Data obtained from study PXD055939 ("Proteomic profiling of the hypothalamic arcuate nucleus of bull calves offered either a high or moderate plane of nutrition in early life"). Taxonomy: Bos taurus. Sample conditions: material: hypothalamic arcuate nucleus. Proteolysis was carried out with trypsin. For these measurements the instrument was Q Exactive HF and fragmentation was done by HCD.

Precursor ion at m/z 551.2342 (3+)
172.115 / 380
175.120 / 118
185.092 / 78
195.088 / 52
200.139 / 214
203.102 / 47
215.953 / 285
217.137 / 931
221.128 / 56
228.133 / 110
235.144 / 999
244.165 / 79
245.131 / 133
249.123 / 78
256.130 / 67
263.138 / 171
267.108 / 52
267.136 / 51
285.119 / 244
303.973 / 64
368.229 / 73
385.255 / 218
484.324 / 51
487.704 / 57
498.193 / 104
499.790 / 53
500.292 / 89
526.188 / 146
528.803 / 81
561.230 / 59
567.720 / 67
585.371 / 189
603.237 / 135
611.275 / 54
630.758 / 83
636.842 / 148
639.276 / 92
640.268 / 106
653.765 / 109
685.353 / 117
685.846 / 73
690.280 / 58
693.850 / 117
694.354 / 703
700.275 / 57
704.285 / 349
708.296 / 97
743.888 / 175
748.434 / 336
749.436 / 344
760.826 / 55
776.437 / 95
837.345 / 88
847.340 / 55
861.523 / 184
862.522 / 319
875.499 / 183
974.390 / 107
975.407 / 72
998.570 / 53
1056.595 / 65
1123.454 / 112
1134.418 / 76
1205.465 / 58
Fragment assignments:
285.119,y2
561.230,y4
708.296,y5
837.345,y6
974.390,y7
487.704,y7^2
1134.418,y8
567.720,y8^2
1205.465,y9
603.237,y9^2
653.765,y10^2
704.285,y11^2
760.826,y12^2
245.131,b2
267.108,y2-H2O
690.280,y5-H2O
217.137,a2
Proposed peptide: MITTAC[+57.0215]HEFFEHE
Probability correct: 99%
Mods: carbamidomethylation on C6; Calculated mass: 1650.6807 Da; Precursor error: +0.1 ppm; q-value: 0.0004; Measured neutral mass: 1650.681 Da; Stretches of unproven order: F10-E11, H12-E13